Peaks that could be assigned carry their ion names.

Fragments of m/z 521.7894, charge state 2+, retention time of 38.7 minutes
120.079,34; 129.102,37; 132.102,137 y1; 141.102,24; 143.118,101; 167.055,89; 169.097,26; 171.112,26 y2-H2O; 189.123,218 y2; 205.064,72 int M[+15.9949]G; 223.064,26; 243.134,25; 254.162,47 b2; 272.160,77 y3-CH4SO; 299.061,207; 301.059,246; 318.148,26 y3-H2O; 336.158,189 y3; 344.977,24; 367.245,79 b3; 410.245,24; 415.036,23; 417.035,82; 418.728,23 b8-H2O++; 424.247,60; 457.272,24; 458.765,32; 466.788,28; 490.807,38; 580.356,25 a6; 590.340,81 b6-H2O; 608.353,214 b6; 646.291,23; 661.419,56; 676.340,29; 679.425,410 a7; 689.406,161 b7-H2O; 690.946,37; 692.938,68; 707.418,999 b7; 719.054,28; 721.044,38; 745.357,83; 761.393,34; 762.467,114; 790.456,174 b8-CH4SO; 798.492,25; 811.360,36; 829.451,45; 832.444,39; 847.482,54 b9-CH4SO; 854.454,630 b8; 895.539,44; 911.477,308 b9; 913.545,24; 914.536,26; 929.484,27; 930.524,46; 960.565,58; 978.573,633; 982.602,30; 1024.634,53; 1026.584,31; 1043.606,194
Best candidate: RPLGPSVM[+15.9949]GL
Posterior probability: 99%
Could also be: none in contention
PTMs: oxidation on M8
Precursor mass error: +0.1 ppm
Share of listed intensity explained: 57%
Bonds covered: 6 of 9
Protein's organism: Homo sapiens
Precursor neutral mass: 1041.564 Da
Order not shown by the fragments: R1-P2, G4-S6

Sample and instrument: The sample derives from Homo sapiens. Sample details: strain: C1R.B*07:02; material: B-lymphoblastoid cells; genotype: transfected with HLA-B*07:02; treatment: uninfected; extract: HLA class I peptides immunopurified with W6/32 antibody; fraction: pool 3. No protease was added before measurement. MS instrument: Q Exactive.